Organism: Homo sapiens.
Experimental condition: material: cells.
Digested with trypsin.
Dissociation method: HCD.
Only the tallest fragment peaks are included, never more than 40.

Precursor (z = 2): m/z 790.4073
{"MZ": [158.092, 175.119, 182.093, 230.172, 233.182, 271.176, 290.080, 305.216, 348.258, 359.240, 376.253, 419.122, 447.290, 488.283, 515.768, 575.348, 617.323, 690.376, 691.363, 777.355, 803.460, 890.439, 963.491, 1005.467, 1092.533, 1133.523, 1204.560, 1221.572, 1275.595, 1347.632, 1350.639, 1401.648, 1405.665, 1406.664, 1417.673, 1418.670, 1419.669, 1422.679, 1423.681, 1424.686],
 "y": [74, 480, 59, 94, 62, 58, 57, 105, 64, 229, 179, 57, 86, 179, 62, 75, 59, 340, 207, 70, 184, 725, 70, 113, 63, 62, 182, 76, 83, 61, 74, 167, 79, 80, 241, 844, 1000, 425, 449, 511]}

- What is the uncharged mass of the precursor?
  With 1.00728 as the proton mass, (m/z − 1.00728) × 2 = 1578.800 Da.

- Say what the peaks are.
  158.09 -> y1-NH3, 175.12 -> y1, 271.18 -> y2-NH3, 290.08 -> internal C(cam)E, 305.22 -> cleaved tag, 348.26 -> a1, 359.24 -> y3, 376.25 -> b1, 419.12 -> internal C(cam)EE, 447.29 -> b2, 488.28 -> y4, 575.35 -> b3, 617.32 -> y5, 690.38 -> b4, 777.36 -> y6, 803.46 -> b5, 890.44 -> y7, 963.49 -> b6, 1005.47 -> y8, 1092.53 -> b7, 1133.52 -> y9, 1204.56 -> y10, 1221.57 -> b8, 1275.60 -> b9-NH3

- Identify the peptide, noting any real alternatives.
  (tmtpro)-AAQDLC(cam)EEALR (very high)

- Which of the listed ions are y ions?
  y1, y3, y4, y5, y6, y7, y8, y9 and y10.

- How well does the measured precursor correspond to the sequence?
  Calculated m/z: 790.4071; error: +0.3 ppm.